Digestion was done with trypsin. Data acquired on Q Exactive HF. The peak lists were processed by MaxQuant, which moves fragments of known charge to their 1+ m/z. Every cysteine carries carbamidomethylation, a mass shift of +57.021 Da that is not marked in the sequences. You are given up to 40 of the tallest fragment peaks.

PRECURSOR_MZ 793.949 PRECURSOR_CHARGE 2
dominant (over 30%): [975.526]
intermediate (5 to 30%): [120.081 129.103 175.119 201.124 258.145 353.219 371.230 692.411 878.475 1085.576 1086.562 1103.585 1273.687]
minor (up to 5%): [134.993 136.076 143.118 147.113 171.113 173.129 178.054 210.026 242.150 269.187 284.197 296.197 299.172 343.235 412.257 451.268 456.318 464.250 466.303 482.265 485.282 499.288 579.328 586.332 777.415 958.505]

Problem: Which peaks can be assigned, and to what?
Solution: 175.119: y1+ +R, 451.268: y3+ +YL, 579.328: y4+ +Q, 692.411: y5+ +L, 878.475: y7+ +GE, 975.526: y8+ +P, 1103.585: y9+ +Q, 1273.687: y11+ +GL, 201.124: b2+ +LS, 371.230: b4+ +LG, 958.505: y8-NH3+, 1085.576: y9-H2O+, 1086.562: y9-NH3+, 296.197: b3-H2O+, 353.219: b4-H2O+, 466.303: b5-H2O+, 173.129: a2+, 343.235: a4+, 143.118: int LG-CO, 171.113: int LG, 242.150: int LQ, 258.145: int SLG, 284.197: int LGL, 299.172: int GLQ, 412.257: int LGLQ, 136.076: imm. Y

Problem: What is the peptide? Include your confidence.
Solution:
1. LSLGLQPGELQYLR | 0.99

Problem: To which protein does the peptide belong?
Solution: Calcium-transporting ATPase 2 (PMC1, P38929, Saccharomyces cerevisiae), residues 584 to 597.